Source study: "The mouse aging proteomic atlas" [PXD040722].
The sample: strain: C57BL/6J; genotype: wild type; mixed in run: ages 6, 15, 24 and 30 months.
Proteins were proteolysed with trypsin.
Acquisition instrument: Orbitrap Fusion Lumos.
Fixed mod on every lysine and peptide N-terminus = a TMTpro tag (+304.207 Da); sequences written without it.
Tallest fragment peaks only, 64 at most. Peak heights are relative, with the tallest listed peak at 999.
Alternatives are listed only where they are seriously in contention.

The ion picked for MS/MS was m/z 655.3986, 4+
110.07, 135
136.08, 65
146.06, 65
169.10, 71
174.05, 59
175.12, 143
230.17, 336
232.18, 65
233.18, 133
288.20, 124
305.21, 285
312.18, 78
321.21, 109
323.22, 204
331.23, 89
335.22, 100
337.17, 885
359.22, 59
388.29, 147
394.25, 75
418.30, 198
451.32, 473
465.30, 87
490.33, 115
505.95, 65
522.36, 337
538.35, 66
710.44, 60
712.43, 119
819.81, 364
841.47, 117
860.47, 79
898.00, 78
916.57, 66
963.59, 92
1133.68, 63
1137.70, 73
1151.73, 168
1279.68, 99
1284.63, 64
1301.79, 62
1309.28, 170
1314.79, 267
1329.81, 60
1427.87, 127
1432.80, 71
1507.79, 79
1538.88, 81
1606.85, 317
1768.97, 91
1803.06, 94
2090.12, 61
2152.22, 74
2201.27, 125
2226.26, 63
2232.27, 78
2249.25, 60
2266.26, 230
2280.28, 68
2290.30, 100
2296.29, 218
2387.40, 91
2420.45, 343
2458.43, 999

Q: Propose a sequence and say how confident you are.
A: LKETAYIVERPSTAK
Assignment confidence: confident

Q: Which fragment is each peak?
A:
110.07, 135 [none]
136.08, 65 [Y immonium]
146.06, 65 [none]
169.10, 71 [none]
174.05, 59 [none]
175.12, 143 [none]
230.17, 336 [none]
232.18, 65 [none]
233.18, 133 [none]
288.20, 124 [none]
305.21, 285 [tag ion]
312.18, 78 [none]
321.21, 109 [none]
323.22, 204 [none]
331.23, 89 [none]
335.22, 100 [none]
337.17, 885 [none]
359.22, 59 [none]
388.29, 147 [none]
394.25, 75 [none]
418.30, 198 [b1]
451.32, 473 [y1]
465.30, 87 [none]
490.33, 115 [b3(2+)]
505.95, 65 [none]
522.36, 337 [y2]
538.35, 66 [none]
710.44, 60 [y4]
712.43, 119 [none]
819.81, 364 [none]
841.47, 117 [none]
860.47, 79 [none]
898.00, 78 [none]
916.57, 66 [none]
963.59, 92 [y6]
1133.68, 63 [none]
1137.70, 73 [none]
1151.73, 168 [b5]
1279.68, 99 [none]
1284.63, 64 [none]
1301.79, 62 [none]
1309.28, 170 [none]
1314.79, 267 [b6]
1329.81, 60 [none]
1427.87, 127 [b7]
1432.80, 71 [none]
1507.79, 79 [none]
1538.88, 81 [y11]
1606.85, 317 [none]
1768.97, 91 [y13]
1803.06, 94 [none]
2090.12, 61 [none]
2152.22, 74 [none]
2201.27, 125 [y14]
2226.26, 63 [none]
2232.27, 78 [none]
2249.25, 60 [none]
2266.26, 230 [none]
2280.28, 68 [none]
2290.30, 100 [none]
2296.29, 218 [none]
2387.40, 91 [none]
2420.45, 343 [none]
2458.43, 999 [none]

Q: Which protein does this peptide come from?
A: Bcl-2-associated transcription factor 1 (Bclaf1, Q8K019), residues 459 to 473.